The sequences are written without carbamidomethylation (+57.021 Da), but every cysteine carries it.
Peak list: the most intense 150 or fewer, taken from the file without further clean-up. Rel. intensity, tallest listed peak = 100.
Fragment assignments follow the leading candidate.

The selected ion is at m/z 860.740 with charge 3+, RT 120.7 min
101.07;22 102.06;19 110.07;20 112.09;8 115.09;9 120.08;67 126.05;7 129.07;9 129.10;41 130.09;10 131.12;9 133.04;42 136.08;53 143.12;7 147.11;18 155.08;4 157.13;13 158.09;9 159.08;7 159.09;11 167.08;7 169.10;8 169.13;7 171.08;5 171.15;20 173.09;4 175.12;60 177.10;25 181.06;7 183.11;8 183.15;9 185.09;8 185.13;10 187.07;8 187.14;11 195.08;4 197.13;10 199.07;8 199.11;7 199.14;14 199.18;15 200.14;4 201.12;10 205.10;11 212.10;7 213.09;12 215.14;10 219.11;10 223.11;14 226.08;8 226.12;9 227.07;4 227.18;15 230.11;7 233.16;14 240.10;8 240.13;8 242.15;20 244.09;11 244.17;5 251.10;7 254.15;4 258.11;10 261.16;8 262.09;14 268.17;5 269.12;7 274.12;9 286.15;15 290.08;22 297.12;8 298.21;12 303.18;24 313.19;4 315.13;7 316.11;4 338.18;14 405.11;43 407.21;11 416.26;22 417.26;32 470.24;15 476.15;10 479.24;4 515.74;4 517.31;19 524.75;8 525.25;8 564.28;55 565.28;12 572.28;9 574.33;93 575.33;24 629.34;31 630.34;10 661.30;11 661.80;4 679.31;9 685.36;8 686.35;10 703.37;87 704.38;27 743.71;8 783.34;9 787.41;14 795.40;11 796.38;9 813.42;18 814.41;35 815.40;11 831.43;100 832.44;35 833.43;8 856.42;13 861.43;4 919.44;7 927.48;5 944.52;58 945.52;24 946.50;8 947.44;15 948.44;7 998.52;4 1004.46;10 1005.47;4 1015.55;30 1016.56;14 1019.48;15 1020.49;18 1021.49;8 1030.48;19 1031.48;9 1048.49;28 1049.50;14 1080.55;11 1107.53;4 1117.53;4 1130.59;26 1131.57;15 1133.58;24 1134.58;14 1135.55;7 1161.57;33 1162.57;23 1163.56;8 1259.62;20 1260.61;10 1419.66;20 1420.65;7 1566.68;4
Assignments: 101.07 [immonium Q] | 102.06 [immonium E] | 112.09 [immonium R-NH3] | 120.08 [immonium F] | 133.04 [immonium C(cam)] | 157.13 [internal AL-CO] | 158.09 [y1-NH3] | 159.08 [internal GT] | 175.12 [y1] | 185.09 [internal PD-CO] | 185.13 [internal AL] | 187.07 [internal N[+0.9840]A] | 187.14 [internal TL-CO] | 197.13 [internal TL-H2O] | 213.09 [internal PD] | 215.14 [internal TL] | 230.11 [internal QE-CO] | 233.16 [a2] | 240.10 [internal QE-H2O] | 242.15 [internal LQ] | 258.11 [internal QE] | 261.16 [b2] | 262.09 [internal TC] | 274.12 [internal LC] | 286.15 [y2-NH3] | 290.08 [internal CE] | 297.12 [internal QEG-H2O] | 303.18 [y2] | 313.19 [internal ALQ] | 315.13 [internal QEG] | 316.11 [internal EN[+0.9840]A] | 405.11 [internal CEN[+0.9840]] | 407.21 [y7-H2O²⁺] | 416.26 [y3] | 417.26 [b3] | 476.15 [internal CEN[+0.9840]A] | 515.74 [b9-H2O²⁺] | 517.31 [y4] | 524.75 [b9²⁺] | 525.25 [b9²⁺+i] | 572.28 [b10-H2O²⁺] | 574.33 [y5] | 575.33 [y5+i] | 629.34 [b5] | 630.34 [b5+i] | 661.30 [b11²⁺] | 661.80 [b11²⁺+i] | 685.36 [y6-H2O] | 703.37 [y6] | 704.38 [y6+i] | 783.34 [b13²⁺] | 787.41 [b7] | 813.42 [y7-H2O] | 814.41 [y7-NH3] | 831.43 [y7] | 832.44 [y7+i] | 927.48 [y8-NH3] | 944.52 [y8] | 945.52 [y8+i] | 947.44 [b8] | 948.44 [b8+i] | 998.52 [y9-NH3] | 1015.55 [y9] | 1016.56 [y9+i] | 1020.49 [a9] | 1021.49 [a9+i] | 1030.48 [b9-H2O] | 1031.48 [b9-H2O+i] | 1048.49 [b9] | 1049.50 [b9+i] | 1130.59 [y10] | 1133.58 [a10] | 1134.58 [a10+i] | 1161.57 [b10] | 1162.57 [b10+i] | 1259.62 [y11] | 1419.66 [y12] | 1420.65 [y12+i]
Best match: FLRPDGTCTLCEN[+0.9840]ALQEGTLQR (prob. 0.90)
Formula: C107H174N32O38S2
Explained intensity: 67%
Backbone bonds with an ion: 18 of 21
Source protein: Perforin-1 (PRF1, P14222)
Location: 66-87
Taxon: Homo sapiens
Order not fixed by the main ion series: F1-L2, P4-D5, G6-T7

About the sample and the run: Sample source (organism): Homo sapiens. Sample details: material: peripheral blood mononuclear cells; treatment: untreated control; extract: nuclear proteins; method: Q Exactive LC-MS/MS. Peptides were generated by digestion with trypsin. The spectra were recorded with HCD fragmentation.